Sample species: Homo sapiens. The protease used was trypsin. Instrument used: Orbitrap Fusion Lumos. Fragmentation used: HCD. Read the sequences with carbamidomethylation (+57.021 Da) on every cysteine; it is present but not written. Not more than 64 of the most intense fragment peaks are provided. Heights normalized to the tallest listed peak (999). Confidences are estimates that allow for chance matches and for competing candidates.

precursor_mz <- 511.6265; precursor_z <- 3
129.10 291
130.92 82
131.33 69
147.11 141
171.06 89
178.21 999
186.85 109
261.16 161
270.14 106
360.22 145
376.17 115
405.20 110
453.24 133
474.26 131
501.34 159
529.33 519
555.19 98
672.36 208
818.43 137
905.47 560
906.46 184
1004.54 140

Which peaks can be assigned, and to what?
147.11 -> y(1) +K; 261.16 -> y(2) +N; 360.22 -> y(3) +V; 818.43 -> y(6) +SK(gg)E; 905.47 -> y(7) +S; 453.24 -> y(7) 2+; 1004.54 -> y(8) +V; 529.33 -> b(5); 129.10 -> y(1)-H2O; 501.34 -> a(5)

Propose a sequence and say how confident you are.
  KISTVVSSK(gg)EVNK: 99%

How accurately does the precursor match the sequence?
That is an error of +0.5 ppm, since the calculated m/z is 511.6263.

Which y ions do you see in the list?
y1, y2, y3, y6, y7 and y8.

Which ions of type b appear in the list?
b5.